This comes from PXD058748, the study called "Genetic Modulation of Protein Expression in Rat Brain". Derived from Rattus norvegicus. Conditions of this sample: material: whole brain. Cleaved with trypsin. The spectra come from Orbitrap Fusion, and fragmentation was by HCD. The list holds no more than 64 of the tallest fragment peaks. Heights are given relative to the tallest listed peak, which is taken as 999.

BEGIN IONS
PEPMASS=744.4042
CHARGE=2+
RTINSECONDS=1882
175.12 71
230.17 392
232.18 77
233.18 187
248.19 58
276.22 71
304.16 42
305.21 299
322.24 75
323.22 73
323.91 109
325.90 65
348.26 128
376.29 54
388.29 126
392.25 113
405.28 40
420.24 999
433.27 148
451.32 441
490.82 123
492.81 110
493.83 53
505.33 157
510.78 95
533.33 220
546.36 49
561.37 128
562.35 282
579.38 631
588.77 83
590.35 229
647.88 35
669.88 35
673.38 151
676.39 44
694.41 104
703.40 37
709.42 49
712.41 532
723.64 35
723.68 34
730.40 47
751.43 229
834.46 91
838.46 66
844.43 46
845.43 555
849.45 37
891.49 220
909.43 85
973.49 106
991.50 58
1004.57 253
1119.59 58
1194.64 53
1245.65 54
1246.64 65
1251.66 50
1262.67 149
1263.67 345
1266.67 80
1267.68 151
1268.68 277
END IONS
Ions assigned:
- y1+, 451.32
- y2+, 579.38
- y3+, 694.41
- y4+, 751.43
- b1+, 420.24
- b2+, 533.33
- b3+, 590.35
- b6+, 909.43
- y2-H2O+, 561.37
- y3-H2O+, 676.39
- y5-CH4SO+, 834.46
- y6-CH4SO+, 891.49
- y7-CH4SO+, 1004.57
- b4-CH4SO+, 673.38
- b5-CH4SO+, 730.40
- b6-CH4SO+, 845.43
- b7-CH4SO+, 973.49
- a1+, 392.25
- a2+, 505.33
- a3+, 562.35
- precursor-CH4SO++, 712.41
- tag ion, 305.21
Shortlist:
- [TMTpro]-DLGM[Oxidation]GDQK[TMTpro] - firm
PTMs: a TMTpro tag on the N-terminus, oxidation on M4 and a TMTpro tag on K8
Elemental formula: C50[13C]14H108N12[15N]4O21S
Calculated mass: 1486.7947 Da
Error: -0.6 ppm
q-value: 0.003
Source protein: Sodium/hydrogen exchanger (Slc9a7, A0ABK0LXD6)
Position in protein: 704-711
Measured neutral mass: 1486.794 Da